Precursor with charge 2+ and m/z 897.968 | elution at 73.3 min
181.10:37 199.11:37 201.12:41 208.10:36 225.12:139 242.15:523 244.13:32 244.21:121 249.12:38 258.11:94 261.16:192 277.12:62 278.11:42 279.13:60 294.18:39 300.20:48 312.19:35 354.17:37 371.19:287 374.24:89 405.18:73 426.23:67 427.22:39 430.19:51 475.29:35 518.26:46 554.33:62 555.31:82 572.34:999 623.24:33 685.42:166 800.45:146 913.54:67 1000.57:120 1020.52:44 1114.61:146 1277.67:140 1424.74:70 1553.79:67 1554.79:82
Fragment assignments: 261.16 is y_2 +NK, 374.24 is y_3 +L, 475.29 is y_4 +T, 572.34 is y_5 +P, 685.42 is y_6 +I, 800.45 is y_7 +D, 913.54 is y_8 +I, 1000.57 is y_9 +S, 1114.61 is y_10 +N, 1277.67 is y_11 +Y, 1424.74 is y_12 +F, 1553.79 is y_13 +E, 242.15 is b_2 +LQ, 371.19 is b_3 +E, 518.26 is b_4 +F, 244.13 is y_2-17, 554.33 is y_5-18, 555.31 is y_5-17, 225.12 is b_2-17, 354.17 is b_3-17, 181.10 is int. PT-18, 199.11 is int. PT, 201.12 is int. SI, 249.12 is int. EF-28, 258.11 is int. QE, 277.12 is int. EF, 278.11 is int. YN, 294.18 is int. IPT-18, 312.19 is int. IPT, 405.18 is int. QEF, 426.23 is int. PTLN, 427.22 is int. DIPT, 430.19 is int. NSID, 1554.79 is y_13 isotope
What it could be: {"LQEFYNSIDIPTLNK": 0.99}
Modifications: none | Chemical formula: C82H127N19O26 | Intensity explained: 92% | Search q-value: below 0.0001 | From protein: NEDD8-activating enzyme E1 regulatory subunit (EHI_000900, C4M1I1) | Residues: 185-199 | Taxon: Entamoeba histolytica | Measured neutral mass: 1793.921 Da | Order not shown by the fragments: L1-Q2, N14-K15

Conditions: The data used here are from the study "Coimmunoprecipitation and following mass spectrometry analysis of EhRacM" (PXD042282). Source species: Entamoeba histolytica HM-1:IMSS. The sample: strain: HM-1:IMSS; material: trophozoites; genotype: HA-EhRacM overexpression; treatment: DSP crosslinking; medium: BIS medium; extract: anti-HA co-immunoprecipitation eluate. Proteins were subjected to digestion with trypsin. Recorded on Orbitrap Fusion Lumos.